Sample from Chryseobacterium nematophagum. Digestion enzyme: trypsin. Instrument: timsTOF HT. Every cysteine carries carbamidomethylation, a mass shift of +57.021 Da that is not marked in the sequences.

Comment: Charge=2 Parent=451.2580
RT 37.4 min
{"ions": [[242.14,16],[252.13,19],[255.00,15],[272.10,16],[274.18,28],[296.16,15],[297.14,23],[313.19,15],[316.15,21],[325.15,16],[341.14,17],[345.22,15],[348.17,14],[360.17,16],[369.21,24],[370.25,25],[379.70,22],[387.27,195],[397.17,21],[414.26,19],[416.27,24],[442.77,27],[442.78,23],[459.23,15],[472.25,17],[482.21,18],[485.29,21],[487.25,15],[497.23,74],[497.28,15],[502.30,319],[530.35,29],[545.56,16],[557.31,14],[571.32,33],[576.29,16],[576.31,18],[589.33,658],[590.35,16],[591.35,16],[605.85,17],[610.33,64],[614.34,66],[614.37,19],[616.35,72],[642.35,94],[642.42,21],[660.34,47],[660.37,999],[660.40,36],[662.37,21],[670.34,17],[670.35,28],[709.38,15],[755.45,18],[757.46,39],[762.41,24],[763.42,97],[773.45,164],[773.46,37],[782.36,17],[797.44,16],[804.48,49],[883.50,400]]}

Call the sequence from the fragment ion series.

A neutral mass of 900.501 Da follows from the precursor at m/z 451.2580 with charge 2+.

y series (read from the C-terminus; start 19.018, water plus a proton):
y2 274.18: +255.16 = tentatively R + V, order unknown
y3 387.27: +113.09 = L/I
y4 502.30: +115.03 = D
y5 589.33: +87.03 = S
y6 660.37: +71.04 = A
y7 773.45: +113.08 = L/I
Step from the final y ion to the whole peptide (MH+): 128.06 = Q

Combined: QLASDL[255.16 Da]. These steps give only the mass of each gap. Leu and Ile weigh the same, so both are written L.

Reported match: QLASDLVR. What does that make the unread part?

VR weighs 255.170, for the gap of 255.16.
Peptide mass: 900.503 Da (calculated).

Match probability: 0.99
Annotated peaks: y2 at 274.18, b3-NH3 at 296.16, b3 at 313.19, internal-SDL at 316.15, y3 at 387.27, b5-H2O at 497.23, y4 at 502.30, y5-H2O at 571.32, y5 at 589.33, y6-H2O at 642.35, y6 at 660.37, y7-H2O at 755.45, y7 at 773.45